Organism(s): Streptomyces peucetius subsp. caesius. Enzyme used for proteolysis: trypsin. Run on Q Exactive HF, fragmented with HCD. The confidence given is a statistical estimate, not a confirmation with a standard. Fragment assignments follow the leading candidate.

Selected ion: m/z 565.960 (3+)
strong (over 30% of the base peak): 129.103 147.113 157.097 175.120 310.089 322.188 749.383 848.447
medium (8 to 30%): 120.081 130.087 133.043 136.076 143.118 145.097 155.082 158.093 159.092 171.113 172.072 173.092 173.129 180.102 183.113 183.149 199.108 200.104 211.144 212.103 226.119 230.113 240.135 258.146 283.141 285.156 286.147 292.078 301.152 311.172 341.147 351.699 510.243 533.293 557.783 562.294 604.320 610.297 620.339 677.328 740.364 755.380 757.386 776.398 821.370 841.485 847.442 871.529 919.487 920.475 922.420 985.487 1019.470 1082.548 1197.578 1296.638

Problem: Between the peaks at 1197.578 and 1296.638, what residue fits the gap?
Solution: A residue mass of 99.068, that of valine (V), matches the observed gap of 99.060.

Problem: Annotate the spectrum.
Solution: 147.11 -> y1 | 620.34 -> y5 | 749.38 -> y6 | 848.45 -> y7 | 919.49 -> y8 | 1082.55 -> y9 | 1197.58 -> y10 | 1296.64 -> y11 | 157.10 -> b2 | 130.09 -> y1-NH3 | 311.17 -> b4-H2O | 129.10 -> a2 | 212.10 -> int GAT-H2O | 230.11 -> int GAT | 301.15 -> int GATA | 136.08 -> imm. Y

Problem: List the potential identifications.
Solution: VGATAVDYAVESERTK
Estimated probability: 98%
Probably mixed in: GNLAVDGC[Carbamidomethyl]VVK, 2+, precursor 566.30. Ions: 172.07 -> b2 | 285.16 -> b3 | 677.33 -> y6 | 776.40 -> y7 | 847.44 -> y8 | 985.49 -> b10